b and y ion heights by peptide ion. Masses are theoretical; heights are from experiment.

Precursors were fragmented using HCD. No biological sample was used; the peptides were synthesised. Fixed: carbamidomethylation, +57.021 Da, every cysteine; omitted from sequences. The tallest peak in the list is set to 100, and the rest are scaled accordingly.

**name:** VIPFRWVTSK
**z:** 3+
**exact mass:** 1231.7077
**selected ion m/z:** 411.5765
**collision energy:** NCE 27
Peak m/z | intensity [%] | annotation
147.113 | 5 | y1
213.160 | 8 | b2
234.145 | 6 | y2
335.193 | 4 | y3
462.259 | 5 | y7^2
510.785 | 100 | y8^2
567.327 | 2 | y9^2
923.510 | 2 | y7

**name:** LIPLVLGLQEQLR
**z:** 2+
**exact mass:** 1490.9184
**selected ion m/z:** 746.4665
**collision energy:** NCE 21
Peak m/z | intensity [%] | annotation
227.175 | 3 | b2
536.381 | 5 | b5
545.304 | 2 | y4
633.382 | 100 | y11^2
649.465 | 5 | b6
673.363 | 3 | y5
706.486 | 2 | b7
786.447 | 2 | y6
819.570 | 1 | b8
843.468 | 11 | y7
956.552 | 7 | y8
1055.621 | 2 | y9
1265.758 | 6 | y11

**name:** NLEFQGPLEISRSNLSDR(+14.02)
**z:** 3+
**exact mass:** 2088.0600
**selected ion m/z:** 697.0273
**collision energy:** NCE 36
Peak m/z | intensity [%] | annotation
189.135 | 40 | y1
228.134 | 45 | b2
357.177 | 26 | b3
474.746 | 4 | y8^2
531.289 | 15 | y9^2
595.810 | 6 | y10^2
618.321 | 1 | y5
652.352 | 2 | y11^2
700.878 | 32 | y12^2
705.353 | 5 | y6
729.389 | 100 | y13^2
793.418 | 45 | y14^2
849.944 | 3 | b15^2
866.952 | 94 | y15^2
931.474 | 88 | y16^2
948.486 | 1 | y8
988.016 | 2 | y17^2

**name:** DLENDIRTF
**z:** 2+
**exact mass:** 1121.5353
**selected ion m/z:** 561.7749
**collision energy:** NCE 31
Peak m/z | intensity [%] | annotation
166.086 | 43 | y1
229.118 | 45 | b2
358.161 | 10 | b3
423.235 | 33 | y3
536.319 | 86 | y4
651.346 | 34 | y5
765.389 | 90 | y6
894.432 | 100 | y7

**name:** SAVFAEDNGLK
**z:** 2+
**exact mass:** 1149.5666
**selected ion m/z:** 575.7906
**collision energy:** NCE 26
Peak m/z | intensity [%] | annotation
147.113 | 2 | y1
159.076 | 29 | b2
258.145 | 42 | b3
317.218 | 2 | y3
405.213 | 5 | b4
431.261 | 5 | y4
447.222 | 11 | y8^2
476.250 | 3 | b5
496.756 | 13 | y9^2
546.288 | 7 | y5
675.331 | 25 | y6
746.368 | 69 | y7
893.436 | 100 | y8
992.505 | 16 | y9

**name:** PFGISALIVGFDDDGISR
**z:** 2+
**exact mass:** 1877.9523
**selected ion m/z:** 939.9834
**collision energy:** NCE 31
Peak m/z | intensity [%] | annotation
175.119 | 28 | y1
245.128 | 37 | b2
262.151 | 7 | y2
302.150 | 94 | b3
415.234 | 47 | b4
432.257 | 76 | y4
502.266 | 14 | b5
547.283 | 64 | y5
573.303 | 29 | b6
662.310 | 66 | y6
686.387 | 55 | b7
777.337 | 33 | y7
799.471 | 16 | b8
898.540 | 13 | b9
981.427 | 100 | y9
1080.496 | 98 | y10
1193.580 | 66 | y11
1306.664 | 40 | y12
1377.701 | 22 | y13
1464.733 | 60 | y14
1634.838 | 15 | y16
1781.907 | 6 | y17

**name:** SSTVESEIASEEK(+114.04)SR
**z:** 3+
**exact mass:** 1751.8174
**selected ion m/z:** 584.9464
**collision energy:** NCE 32
Peak m/z | intensity [%] | annotation
175.071 | 14 | b2
175.119 | 7 | y1
262.151 | 12 | y2
276.119 | 5 | b3
375.187 | 2 | b4
381.691 | 2 | y5^2
425.207 | 9 | y6^2
460.725 | 7 | y7^2
504.289 | 19 | y3
517.267 | 6 | y8^2
581.789 | 2 | y9^2
591.262 | 1 | b6
625.305 | 5 | y10^2
633.331 | 36 | y4
689.826 | 7 | y11^2
720.305 | 3 | b7
739.360 | 4 | y12^2
746.344 | 1 | b13^2
762.374 | 30 | y5
833.389 | 2 | b8
849.406 | 96 | y6
920.443 | 100 | y7
1033.527 | 23 | y8
1162.570 | 7 | y9
1249.602 | 11 | y10
1378.645 | 5 | y11

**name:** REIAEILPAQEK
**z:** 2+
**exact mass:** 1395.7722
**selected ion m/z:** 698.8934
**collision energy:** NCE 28
Peak m/z | intensity [%] | annotation
147.113 | 20 | y1
276.155 | 20 | y2
572.304 | 70 | y5
599.315 | 10 | b5
685.388 | 10 | y6
712.399 | 20 | b6
825.483 | 100 | b7
993.573 | 20 | b9
1121.631 | 20 | b10
1250.674 | 10 | b11

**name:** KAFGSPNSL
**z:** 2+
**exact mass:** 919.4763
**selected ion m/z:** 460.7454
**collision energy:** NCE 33
Peak m/z | intensity [%] | annotation
132.102 | 59 | y1
200.139 | 12 | b2
219.134 | 65 | y2
294.661 | 3 | b6^2
333.177 | 3 | y3
347.208 | 18 | b3
351.682 | 2 | b7^2
395.198 | 14 | b8^2
404.229 | 11 | b4
430.230 | 20 | y4
491.261 | 100 | b5
517.262 | 2 | y5
588.314 | 12 | b6
702.357 | 58 | b7
789.389 | 18 | b8